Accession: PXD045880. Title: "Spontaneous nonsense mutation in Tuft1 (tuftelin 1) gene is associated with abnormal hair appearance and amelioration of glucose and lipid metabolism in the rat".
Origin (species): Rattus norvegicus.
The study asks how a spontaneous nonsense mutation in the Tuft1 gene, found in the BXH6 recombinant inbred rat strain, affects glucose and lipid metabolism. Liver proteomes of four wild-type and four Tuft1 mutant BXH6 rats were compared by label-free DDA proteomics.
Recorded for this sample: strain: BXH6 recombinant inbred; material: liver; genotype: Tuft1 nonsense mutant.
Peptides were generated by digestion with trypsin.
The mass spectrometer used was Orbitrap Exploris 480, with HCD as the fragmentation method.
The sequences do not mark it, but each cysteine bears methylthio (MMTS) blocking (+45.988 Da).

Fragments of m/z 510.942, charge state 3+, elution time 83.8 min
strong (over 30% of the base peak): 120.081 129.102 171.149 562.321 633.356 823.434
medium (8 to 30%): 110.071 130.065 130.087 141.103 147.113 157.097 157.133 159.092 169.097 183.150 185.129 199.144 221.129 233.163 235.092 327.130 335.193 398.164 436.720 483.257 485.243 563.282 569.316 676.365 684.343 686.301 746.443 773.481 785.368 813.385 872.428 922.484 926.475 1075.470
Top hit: LGEDAEAVLAGAVSTK (90%)
Mods: none | Formula: C65H111N17O25 | Calculated mass: 1529.7937 Da | Bonds covered: 6 of 15 | Observed mass: 1529.804 Da | Order not shown by the fragments: L1-A7, G11-V13, S14-T15
Fragment matches:
147.113 y1 +K
335.193 y3 +ST
562.321 y6 +GAV
633.356 y7 +A
746.443 y8 +L
686.301 b7
785.368 b8 +V
129.102 y1-H2O
130.087 y1-NH3
Likely interfering peptide: GVIALCIEDGSIHR/3 at m/z 510.26, with b2 157.097, y5 569.316, y6 684.343, y7 813.385, y8 926.475, y9 1075.470